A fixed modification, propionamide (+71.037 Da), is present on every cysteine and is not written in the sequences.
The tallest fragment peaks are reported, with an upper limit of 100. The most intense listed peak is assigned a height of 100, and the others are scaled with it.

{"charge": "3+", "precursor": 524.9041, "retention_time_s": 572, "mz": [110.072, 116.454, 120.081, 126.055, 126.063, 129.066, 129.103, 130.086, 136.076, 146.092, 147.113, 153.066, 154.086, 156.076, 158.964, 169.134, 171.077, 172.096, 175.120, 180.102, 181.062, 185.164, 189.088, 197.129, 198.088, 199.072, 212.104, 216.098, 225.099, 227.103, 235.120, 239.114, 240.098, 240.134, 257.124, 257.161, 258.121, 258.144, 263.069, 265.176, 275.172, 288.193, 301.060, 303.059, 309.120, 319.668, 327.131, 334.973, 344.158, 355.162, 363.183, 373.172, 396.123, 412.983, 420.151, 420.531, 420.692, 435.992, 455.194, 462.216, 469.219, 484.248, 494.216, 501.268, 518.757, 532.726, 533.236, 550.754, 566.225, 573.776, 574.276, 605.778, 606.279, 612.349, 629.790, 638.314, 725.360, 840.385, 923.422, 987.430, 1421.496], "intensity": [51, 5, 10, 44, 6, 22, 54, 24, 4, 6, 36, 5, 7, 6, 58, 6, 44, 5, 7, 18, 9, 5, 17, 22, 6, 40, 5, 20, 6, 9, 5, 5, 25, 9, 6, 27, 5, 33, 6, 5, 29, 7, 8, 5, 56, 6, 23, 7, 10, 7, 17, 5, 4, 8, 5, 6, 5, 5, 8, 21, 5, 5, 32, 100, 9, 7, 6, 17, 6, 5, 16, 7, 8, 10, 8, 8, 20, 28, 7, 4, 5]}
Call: ESQQLM[Oxidation]DSHPEQK (prob. 99%)
Formula: C63H101N19O26S; Mass error: +1.2 ppm; Intensity explained: 56%; From protein: Spectrin beta chain, erythrocytic (SPTB, P11277); Species: Homo sapiens; Precursor neutral mass: 1571.690 Da
Assignments: y4 = 501.268 | y1-H2O = 129.103 | immonium H = 110.072 | b2-H2O = 199.072 | y1 = 147.113 | y2-NH3 = 258.144 | y8 2+ = 494.216 | y2 = 275.172 | y7 = 840.385 | y2-H2O = 257.161 | y1-NH3 = 130.086 | b3-H2O = 327.131 | y8-CH4SO 2+ = 462.216 | y6 = 725.360 | int(SQ) = 216.098 | a2 = 189.088 | y9 2+ = 550.754 | y6 2+ = 363.183 | int(SQQ) = 344.158 | y9-CH4SO 2+ = 518.757 | int(PE) = 227.103 | y10-NH3 2+ = 606.279 | b4-H2O = 455.194 | y8-CH4SO = 923.422 | y10-H2O 2+ = 605.778 | int(PEQ) = 355.162 | int(QQ) = 257.124 | int(SH) = 225.099 | int(SQ-H2O) = 198.088 | int(M[Oxidation]D) = 263.069 | y5 2+ = 319.668 | y7 2+ = 420.692 | int(HP) = 235.120 | y8 = 987.430

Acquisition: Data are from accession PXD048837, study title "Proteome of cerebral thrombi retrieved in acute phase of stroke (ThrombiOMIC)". The material is from Homo sapiens. Sample conditions: material: cerebral thrombus; clinical group: acute ischemic stroke with large vessel occlusion; treatment: mechanical thrombectomy; extract: gel portion 130-40 kDa, in-gel tryptic digest. Proteolysis: trypsin. Spectra from Q Exactive, fragmentation method HCD.